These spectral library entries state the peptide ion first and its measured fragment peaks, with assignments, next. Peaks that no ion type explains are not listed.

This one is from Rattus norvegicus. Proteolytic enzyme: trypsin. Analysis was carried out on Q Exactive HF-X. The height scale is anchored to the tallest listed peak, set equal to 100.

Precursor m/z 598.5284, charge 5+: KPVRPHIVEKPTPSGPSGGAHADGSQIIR
288.20 ... 10.9 <y2+>; 353.23 ... 17.2 <internal PVR>
358.22 ... 10.1 <b6++>; 498.76 ... 25.7 <y9++>
520.31 ... 10.3 <b9-NH3++>; 528.82 ... 33.5 <b9++>
536.27 ... 31.9 <y17+++>; 587.34 ... 10.7 <internal PVRPH>
595.12 ... 11.4 <parent-NH3^5>; 595.32 ... 21.9 <parent-NH3^5 iso1>
634.82 ... 13.8 <y13++>; 673.40 ... 48.2 <y6+>
683.34 ... 24.2 <y14++>; 700.42 ... 16.0 <internal PVRPHI>
711.86 ... 67.5 <y15++>; 746.37 ... 14.2 <y16-H2O++>
746.86 ... 11.7 <y16-NH3++>; 755.37 ... 56.5 <y16++>
788.43 ... 57.5 <y7+>; 794.90 ... 11.3 <y17-H2O++>
795.39 ... 10.4 <y17-NH3++>; 803.90 ... 100.0 <y17++>
854.42 ... 14.4 <y18++>; 859.46 ... 60.5 <y8+>
902.95 ... 24.5 <y19++>; 933.01 ... 14.9 <b18++>
996.52 ... 21.6 <y9+>; 1056.64 ... 30.1 <b9+>
Estimated confidence: 0.99